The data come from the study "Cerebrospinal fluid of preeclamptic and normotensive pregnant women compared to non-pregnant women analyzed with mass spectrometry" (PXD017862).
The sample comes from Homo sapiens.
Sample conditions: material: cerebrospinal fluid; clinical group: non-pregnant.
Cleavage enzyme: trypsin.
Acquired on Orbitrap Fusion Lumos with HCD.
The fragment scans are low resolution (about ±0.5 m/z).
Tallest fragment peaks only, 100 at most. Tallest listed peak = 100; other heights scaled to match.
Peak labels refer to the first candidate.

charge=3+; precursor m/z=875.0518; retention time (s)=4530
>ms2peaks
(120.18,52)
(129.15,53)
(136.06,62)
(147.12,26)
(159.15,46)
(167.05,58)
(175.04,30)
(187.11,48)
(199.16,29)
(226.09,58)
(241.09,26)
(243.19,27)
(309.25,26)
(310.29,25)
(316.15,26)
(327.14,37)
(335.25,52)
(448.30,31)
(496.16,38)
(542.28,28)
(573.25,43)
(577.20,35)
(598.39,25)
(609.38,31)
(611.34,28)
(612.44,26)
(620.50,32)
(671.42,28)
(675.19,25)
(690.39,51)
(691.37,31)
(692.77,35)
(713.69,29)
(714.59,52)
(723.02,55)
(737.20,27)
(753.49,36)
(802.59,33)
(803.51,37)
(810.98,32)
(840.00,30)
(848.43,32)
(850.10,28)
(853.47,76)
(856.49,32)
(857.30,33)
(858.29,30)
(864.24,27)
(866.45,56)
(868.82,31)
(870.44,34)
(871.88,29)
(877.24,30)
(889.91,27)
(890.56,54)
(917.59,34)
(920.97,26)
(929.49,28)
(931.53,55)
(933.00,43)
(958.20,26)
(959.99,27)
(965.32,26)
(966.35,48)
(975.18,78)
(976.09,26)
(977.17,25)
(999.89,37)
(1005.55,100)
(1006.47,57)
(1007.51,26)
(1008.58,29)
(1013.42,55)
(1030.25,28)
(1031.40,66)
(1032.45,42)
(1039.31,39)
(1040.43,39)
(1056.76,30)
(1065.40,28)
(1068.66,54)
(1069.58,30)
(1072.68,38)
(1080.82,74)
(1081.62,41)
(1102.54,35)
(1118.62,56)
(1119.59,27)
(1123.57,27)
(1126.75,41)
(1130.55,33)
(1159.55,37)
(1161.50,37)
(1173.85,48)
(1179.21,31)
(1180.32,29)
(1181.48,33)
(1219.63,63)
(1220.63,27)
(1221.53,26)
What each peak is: [(147.12, "y1 +K"), (335.25, "y3 +ST"), (448.30, "y4 +L"), (577.20, "y5 +E"), (690.39, "y6 +I"), (803.51, "y7 +L"), (890.56, "y8 +S"), (1005.55, "y9 +D"), (1118.62, "y10 +I"), (723.02, "y13^2 +PQT"), (975.18, "y17^2"), (187.11, "b2 +GE"), (316.15, "b3 +E"), (675.19, "b6 +EDD"), (753.49, "b13^2"), (129.15, "y1-H2O"), (159.15, "a2"), (1006.47, "y9 13C"), (1119.59, "y10 13C")]
Suggested sequence: GEEEDDEEMDPQTIDSLIELSTK - 99%
Chemical formula: C107H171N25O49S
Precursor mass error: -1.6 ppm
Explained intensity: 23%
Backbone bonds with an ion: 13 of 22
Measured neutral mass: 2622.134 Da
Specificity: one end was not made by the enzyme
Order not shown by the fragments: G1-E2, E4-D6, E7-D10, P11-T13, S21-T22